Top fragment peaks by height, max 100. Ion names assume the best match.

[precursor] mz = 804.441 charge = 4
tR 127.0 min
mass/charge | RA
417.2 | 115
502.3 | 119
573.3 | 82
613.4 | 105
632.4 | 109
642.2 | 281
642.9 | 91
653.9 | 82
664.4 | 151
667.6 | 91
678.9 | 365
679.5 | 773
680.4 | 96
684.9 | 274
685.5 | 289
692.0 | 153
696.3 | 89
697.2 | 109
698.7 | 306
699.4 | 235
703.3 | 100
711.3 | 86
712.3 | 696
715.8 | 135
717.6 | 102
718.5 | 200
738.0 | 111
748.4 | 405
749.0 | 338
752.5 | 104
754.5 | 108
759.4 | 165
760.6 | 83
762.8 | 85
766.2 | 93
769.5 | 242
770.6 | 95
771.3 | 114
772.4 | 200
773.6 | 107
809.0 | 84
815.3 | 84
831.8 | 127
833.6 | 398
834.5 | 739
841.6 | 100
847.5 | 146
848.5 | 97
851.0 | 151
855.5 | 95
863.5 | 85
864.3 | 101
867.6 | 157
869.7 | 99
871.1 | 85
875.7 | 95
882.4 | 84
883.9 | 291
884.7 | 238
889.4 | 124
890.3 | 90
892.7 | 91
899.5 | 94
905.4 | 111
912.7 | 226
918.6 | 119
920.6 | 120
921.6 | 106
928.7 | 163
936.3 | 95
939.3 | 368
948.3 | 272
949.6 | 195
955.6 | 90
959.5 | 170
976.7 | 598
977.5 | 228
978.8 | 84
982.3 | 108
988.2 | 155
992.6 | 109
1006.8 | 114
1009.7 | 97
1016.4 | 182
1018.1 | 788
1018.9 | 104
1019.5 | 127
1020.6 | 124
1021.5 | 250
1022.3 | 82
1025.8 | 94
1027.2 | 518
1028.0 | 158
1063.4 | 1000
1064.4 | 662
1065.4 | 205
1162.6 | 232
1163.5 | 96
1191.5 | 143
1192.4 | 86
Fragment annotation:
502.3: y4
573.3: y5 +A
833.6: y7 +PY
948.3: y8 +D
1063.4: y9 +D
1162.6: y10 +V
831.8: y15 2+
905.4: b8
748.4: b13 2+
834.5: b15 2+ +GD
883.9: b16 2+ +V
912.7: b17 2+ +G
976.7: b18 2+ +Q
1018.1: b19-H2O 2+
1027.2: b19 2+ or y28 3+
1064.4: y9 M+1
1163.5: y10 M+1
ID: K[Label:13C(6)15N(2)]NIILEEGK[Label:13C(6)15N(2)]EILVGDVGQTVDDPYATFVK[Label:13C(6)15N(2)], probability 99%
Modified residues: a heavy SILAC label on K1, a heavy SILAC label on K9 and a heavy SILAC label on K29
Matched intensity: 34%
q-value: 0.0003
Protein match: Cofilin-1 (CFL1, P23528)
Neutral mass: 3213.735 Da
Stretches of unproven order: K1-G8, K9-V13, P23-Y24, T26-K29

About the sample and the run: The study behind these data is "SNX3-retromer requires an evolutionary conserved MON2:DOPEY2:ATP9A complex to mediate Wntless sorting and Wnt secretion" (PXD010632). The sample is from Homo sapiens. SILAC-labelled (light/medium/heavy) RPE-1 cells lysed in NP40 buffer; GFP nanotrap immunoisolation; pooled beads eluted in LDS buffer; SDS-PAGE separation; LC-MS/MS on LTQ Orbitrap Velos. Sample details: strain: RPE-1; material: cell lysate; extract: GFP nanotrap immunoprecipitation; silac channels: GFP (light), GFP-SNX3 (medium), GFP-SNX12 (heavy). Peptides were produced with trypsin as the protease. Which instrument and fragmentation? LTQ Orbitrap Velos and CID. Fragments were measured at unit resolution, so match them within 0.5 m/z.